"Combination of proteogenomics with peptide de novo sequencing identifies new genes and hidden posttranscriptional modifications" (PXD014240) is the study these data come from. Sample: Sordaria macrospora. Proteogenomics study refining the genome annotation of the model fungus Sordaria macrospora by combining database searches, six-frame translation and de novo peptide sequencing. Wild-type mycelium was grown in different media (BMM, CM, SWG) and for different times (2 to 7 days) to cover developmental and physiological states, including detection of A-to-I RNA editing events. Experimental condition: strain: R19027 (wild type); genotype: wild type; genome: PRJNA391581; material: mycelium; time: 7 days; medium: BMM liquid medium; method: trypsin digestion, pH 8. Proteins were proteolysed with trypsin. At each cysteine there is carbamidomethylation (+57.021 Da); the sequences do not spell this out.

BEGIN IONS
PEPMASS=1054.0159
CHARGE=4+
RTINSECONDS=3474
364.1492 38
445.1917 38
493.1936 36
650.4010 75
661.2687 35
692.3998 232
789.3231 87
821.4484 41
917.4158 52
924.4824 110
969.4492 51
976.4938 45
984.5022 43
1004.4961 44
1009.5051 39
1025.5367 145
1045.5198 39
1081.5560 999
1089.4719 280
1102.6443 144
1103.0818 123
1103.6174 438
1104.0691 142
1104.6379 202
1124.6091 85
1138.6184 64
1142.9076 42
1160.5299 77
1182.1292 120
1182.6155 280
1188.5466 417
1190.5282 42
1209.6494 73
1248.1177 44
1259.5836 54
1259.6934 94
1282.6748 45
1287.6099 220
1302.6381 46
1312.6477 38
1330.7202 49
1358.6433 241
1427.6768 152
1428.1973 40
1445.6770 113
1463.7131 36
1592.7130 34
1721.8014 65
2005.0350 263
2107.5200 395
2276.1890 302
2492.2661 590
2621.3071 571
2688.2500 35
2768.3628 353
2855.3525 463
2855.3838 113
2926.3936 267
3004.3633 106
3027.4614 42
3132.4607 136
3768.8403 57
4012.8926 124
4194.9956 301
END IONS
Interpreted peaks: 692.3998 y6+ | 821.4484 y7+ | 984.5022 y8+ | 1081.5560 y9+ | 1209.6494 y10+ | 2005.0350 y17+ | 1103.0818 y19++ | 2276.1890 y20+ | 1138.6184 y20++ | 1182.1292 y21++ | 2492.2661 y22+ | 2621.3071 y23+ | 2768.3628 y24+ | 2855.3838 y25+ | 1428.1973 y25++ | 2926.3936 y26+ | 1463.7131 y26++ | 3768.8403 y34+ | 4012.8926 y36+ | 445.1917 b4+ | 661.2687 b6+ | 789.3231 b7+ | 917.4158 b8+ | 1089.4719 b10+ | 1188.5466 b11+ | 1287.6099 b12+ | 1358.6433 b13+ | 1445.6770 b14+ | 1592.7130 b15+ | 1721.8014 b16+ | 969.4492 b18++ | 2688.2500 b25+ | 3004.3633 b28+ | 3132.4607 b29+ | 1302.6381 y23-NH3++ | 1427.6768 b14-H2O+ | 364.1492 internal SFE | 493.1936 internal SFEE
Ranked matches: {"VTDESEQKGDVVASFEESAVTPRPESTQKPYEPTSFLK": "firm"}
Modified residues: none
Formula: C184H286N46O67
Calculated mass: 4212.0386 Da
Error: -1.0 ppm
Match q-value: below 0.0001
Source protein: Lon protease homolog, mitochondrial (PIM1, A0A8S9A5D7)
Location: 296-333
Precursor neutral mass: 4212.034 Da
Order taken from the database: V1-T2, D3-E4, S5-E6, G9-D10, V20-T21, P22-E25, S26-Q28, P33-K38